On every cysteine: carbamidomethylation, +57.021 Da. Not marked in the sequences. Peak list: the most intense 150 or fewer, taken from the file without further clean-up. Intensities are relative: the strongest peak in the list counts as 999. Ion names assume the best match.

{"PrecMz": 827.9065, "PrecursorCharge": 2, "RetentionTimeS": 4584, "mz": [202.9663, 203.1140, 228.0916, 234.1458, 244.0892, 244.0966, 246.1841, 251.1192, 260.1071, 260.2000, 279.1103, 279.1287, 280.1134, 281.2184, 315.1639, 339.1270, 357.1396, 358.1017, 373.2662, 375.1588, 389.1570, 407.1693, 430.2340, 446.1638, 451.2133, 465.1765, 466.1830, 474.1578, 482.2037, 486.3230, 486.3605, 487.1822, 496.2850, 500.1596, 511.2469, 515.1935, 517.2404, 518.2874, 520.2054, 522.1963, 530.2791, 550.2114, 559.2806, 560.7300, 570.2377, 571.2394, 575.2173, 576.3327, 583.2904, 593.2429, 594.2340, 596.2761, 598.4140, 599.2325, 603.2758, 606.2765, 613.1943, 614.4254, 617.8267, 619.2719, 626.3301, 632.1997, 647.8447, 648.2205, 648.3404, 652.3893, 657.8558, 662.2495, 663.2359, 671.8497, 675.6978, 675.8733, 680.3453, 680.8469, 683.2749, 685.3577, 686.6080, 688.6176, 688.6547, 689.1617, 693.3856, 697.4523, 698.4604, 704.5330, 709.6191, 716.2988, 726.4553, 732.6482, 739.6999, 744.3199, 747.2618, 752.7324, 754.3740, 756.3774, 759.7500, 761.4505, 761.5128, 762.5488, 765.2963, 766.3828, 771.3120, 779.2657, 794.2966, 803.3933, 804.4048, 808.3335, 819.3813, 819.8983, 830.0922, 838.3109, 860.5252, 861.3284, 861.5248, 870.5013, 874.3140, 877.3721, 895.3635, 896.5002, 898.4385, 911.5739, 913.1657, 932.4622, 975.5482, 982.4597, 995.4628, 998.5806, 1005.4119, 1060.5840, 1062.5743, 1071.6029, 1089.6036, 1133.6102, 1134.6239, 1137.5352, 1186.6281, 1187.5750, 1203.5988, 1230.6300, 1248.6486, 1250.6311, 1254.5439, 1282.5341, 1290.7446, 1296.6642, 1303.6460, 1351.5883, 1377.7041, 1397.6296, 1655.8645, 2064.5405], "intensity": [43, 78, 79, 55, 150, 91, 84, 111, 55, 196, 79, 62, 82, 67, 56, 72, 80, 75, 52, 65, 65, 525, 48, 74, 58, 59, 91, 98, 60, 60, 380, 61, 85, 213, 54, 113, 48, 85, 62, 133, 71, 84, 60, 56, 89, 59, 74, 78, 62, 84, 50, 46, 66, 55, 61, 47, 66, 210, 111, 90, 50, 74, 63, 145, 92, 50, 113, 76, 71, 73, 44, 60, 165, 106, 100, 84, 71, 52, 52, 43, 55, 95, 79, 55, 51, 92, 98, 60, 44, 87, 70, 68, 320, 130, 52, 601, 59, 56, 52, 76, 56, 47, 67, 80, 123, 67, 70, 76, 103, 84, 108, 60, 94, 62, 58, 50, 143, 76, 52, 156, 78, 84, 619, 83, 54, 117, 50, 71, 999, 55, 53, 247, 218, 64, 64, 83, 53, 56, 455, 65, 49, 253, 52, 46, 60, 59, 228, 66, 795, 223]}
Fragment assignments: y9 = 1062.5743; y8 = 975.5482; y6 = 761.4505; b3 = 407.1693; y11 = 1248.6486; y4 = 486.3605; y13^2 = 754.3740; b11 = 1282.5341; y10 = 1133.6102; y5 = 614.4254; y2 = 260.2000; y12-NH3^2 = 680.3453; int(QD) = 244.0892; b4 = 522.1963; y9-CH4SO = 998.5806; a2 = 251.1192; y7 = 860.5252; y12-NH3^2 isotope = 680.8469; y6-CH4SO = 697.4523; y7 isotope = 861.5248; b5 = 593.2429; b2 = 279.1103; y6-CH4SO isotope = 698.4604; b6-H2O = 662.2495; int(MQDA) = 446.1638; b5-H2O = 575.2173; b6-NH3 = 663.2359; prec-NH3^2 = 819.3813; b3-H2O = 389.1570; y11-H2O = 1230.6300; a11 = 1254.5439
Plausible peptides:
1) FMQDASDVM[Oxidation]QLLLK, 0.99
Mods: oxidation on M9 | Theoretical neutral mass: 1653.8106 Da | Share of listed intensity explained: 41% | From protein: Importin 5 (IPO5, A0ABI0P597) | Location: 573-586 | Organism: Bos taurus | Neutral mass: 1653.798 Da

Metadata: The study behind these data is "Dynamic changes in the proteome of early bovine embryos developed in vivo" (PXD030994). Sampled organism(s): Bos taurus. Recorded for this sample: strain: Holstein (donor dams); material: pooled embryos; setting: developed in vivo; time: blastocyst. Peptides were generated by digestion with trypsin. Run on timsTOF Pro.